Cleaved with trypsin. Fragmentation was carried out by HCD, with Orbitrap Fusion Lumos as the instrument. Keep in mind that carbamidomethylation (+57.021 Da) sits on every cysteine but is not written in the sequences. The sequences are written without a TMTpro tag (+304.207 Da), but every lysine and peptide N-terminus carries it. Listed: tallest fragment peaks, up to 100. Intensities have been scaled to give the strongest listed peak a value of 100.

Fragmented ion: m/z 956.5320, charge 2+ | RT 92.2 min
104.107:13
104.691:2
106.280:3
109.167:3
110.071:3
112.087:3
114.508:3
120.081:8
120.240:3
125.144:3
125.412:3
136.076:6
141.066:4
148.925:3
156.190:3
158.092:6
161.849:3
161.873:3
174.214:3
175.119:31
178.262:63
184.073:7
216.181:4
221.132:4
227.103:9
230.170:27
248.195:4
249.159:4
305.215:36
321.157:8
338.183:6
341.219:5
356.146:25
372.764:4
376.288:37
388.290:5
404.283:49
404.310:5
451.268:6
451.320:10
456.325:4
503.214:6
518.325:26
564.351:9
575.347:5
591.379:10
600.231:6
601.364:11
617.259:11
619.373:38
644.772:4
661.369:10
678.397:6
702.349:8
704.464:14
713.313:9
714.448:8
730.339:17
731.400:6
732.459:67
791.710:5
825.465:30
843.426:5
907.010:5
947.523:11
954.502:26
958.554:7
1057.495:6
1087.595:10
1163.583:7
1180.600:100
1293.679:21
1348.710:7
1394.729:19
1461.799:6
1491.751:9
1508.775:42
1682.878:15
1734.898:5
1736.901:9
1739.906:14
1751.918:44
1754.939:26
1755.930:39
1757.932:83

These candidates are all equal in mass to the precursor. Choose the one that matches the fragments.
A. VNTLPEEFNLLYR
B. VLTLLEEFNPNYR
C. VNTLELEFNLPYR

A.

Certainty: secure
Interpreted peaks:
* 175.119 = y1
* 338.183 = y2
* 451.268 = y3
* 564.351 = y4
* 678.397 = y5
* 825.465 = y6
* 954.502 = y7
* 1180.600 = y9
* 1293.679 = y10
* 1394.729 = y11
* 1508.775 = y12
* 404.283 = b1
* 518.325 = b2
* 619.373 = b3
* 732.459 = b4
* 958.554 = b6
* 1087.595 = b7
* 1348.710 = b9
* 1461.799 = b10
* 158.092 = y1-NH3
* 321.157 = y2-NH3
* 661.369 = y5-NH3
* 1163.583 = y9-NH3
* 1491.751 = y12-NH3
* 601.364 = b3-H2O
* 714.448 = b4-H2O
* 376.288 = a1
* 591.379 = a3
* 704.464 = a4
* 947.523 = prec-H2O(2+)
* 227.103 = int. PE
* 341.219 = int. NLL
* 356.146 = int. PEE
* 503.214 = int. PEEF
* 617.259 = int. PEEFN
* 730.339 = int. PEEFNL
* 112.087 = imm R-NH3
* 120.081 = imm F
* 136.076 = imm Y
* 305.215 = cleaved tag